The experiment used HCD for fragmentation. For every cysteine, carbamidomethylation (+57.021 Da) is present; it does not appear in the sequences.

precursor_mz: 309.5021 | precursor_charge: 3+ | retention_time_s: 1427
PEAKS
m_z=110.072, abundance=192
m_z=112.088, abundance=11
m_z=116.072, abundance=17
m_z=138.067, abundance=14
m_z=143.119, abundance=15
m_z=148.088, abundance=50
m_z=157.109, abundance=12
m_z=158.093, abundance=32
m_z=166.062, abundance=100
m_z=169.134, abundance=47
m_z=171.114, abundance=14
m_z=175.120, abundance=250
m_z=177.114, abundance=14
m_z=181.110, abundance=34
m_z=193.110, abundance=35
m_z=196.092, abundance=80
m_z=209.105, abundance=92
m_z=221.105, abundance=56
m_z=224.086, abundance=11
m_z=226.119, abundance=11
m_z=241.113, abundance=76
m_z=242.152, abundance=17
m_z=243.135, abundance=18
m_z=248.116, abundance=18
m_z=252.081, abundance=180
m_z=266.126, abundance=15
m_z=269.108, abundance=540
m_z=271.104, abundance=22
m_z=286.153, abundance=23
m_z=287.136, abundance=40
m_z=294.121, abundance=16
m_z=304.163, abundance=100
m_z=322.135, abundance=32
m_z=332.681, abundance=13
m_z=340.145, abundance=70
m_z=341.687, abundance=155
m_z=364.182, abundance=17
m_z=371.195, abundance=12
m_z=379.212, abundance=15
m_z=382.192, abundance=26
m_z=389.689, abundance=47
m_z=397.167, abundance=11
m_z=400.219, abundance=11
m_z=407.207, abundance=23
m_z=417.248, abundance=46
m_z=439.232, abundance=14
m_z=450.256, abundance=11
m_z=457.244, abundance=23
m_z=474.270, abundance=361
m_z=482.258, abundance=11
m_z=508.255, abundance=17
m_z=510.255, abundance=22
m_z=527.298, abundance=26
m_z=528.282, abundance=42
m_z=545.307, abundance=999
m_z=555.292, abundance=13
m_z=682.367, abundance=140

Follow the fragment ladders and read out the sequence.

Neutral mass 925.484 Da (precursor m/z 309.5021, 3+).

y-ion series, C-terminus onward, starting at 19.018 (water plus a proton):
y1 175.120: +156.102 = R
y2 304.163: +129.043 = E
y3 417.248: +113.085 = L/I
y4 474.270: +57.022 = G
y5 545.307: +71.037 = A
y6 682.367: +137.060 = H
Spacing between the final y ion and MH+: 244.12 = a mass that would fit F + P, or L/I + M

With a proton (1.007) as the starting point, the b ladder from the N-terminus reads:
b? 382.192: +381.185 = an unassigned stretch
b? 510.255: +128.063 = a mass that would fit Q, or A + G
Mass difference, last b ion to MH+ minus H2O: 398.23 = an unassigned stretch

Result: [gap 244.12]HAGLER, incomplete where a mass is shown. Leu and Ile weigh the same, so both are written L.

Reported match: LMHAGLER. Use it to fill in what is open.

244.12 = LM (calculated 244.125)
Its calculated mass is 925.480 Da, and the precursor gives 925.484.

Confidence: firm, 99%
Peak identities:
y1 175.120
y2 304.163
y3 417.248
y4 474.270
y5 545.307
y6 682.367
y6^2 341.687
y7^2 407.207
b3 382.192
b5 510.255
y1-18 157.109
y1-17 158.093
y2-18 286.153
y2-17 287.136
y3-17 400.219
y4-17 457.244
y5-18 527.298
y5-17 528.282
y6-18^2 332.681
b3-18 364.182
a5 482.258
internal GL-28 143.119
internal GL 171.114
internal HA-28 181.110
internal HA 209.105
internal MH-28 241.113
internal AGL 242.152
internal LE 243.135
internal HAG 266.126
internal MH 269.108
internal MHA 340.145
internal AGLE 371.195
internal HAGL 379.212
internal MHAG 397.167
immonium H 110.072
immonium R-17 112.088